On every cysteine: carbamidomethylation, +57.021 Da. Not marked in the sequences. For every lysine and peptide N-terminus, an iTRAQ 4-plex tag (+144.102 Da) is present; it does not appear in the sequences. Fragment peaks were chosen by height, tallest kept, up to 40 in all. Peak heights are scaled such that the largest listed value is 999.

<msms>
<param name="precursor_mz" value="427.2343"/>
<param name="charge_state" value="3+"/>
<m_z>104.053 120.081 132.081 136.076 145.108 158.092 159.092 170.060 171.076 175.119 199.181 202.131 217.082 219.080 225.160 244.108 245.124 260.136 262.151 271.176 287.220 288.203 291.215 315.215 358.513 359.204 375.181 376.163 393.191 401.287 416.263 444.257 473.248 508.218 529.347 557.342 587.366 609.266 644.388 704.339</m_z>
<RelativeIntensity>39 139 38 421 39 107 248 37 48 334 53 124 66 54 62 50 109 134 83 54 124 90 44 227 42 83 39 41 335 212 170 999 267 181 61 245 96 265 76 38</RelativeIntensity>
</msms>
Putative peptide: DVNYGWLIR (very strong, 99%)
Modified residues: only the fixed ones
Precursor error: -2.5 ppm
Explained intensity: 37%
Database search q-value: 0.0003
Order not fixed by the main ion series: none
Ions assigned:
136.076 → imm(Y)
145.108 → whole tag
158.092 → y1-17
159.092 → imm(W)
175.119 → y1
260.136 → b1
271.176 → y2-17
288.203 → y2
359.204 → b2
401.287 → y3
473.248 → b3
587.366 → y4
644.388 → y5
Probable second peptide in the scan: GLEILTDMSR (3+, m/z 426.90): y2 262.151, b2 315.215, y3 393.191, b3 444.257, y4 508.218, b4 557.342, y5 609.266

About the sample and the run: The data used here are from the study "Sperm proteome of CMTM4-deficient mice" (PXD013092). The sample was obtained from Mus musculus. Sample details: material: sperm; itraq mix: Cmtm4 knockout and wild type. Enzyme: trypsin. Which instrument? Q Exactive.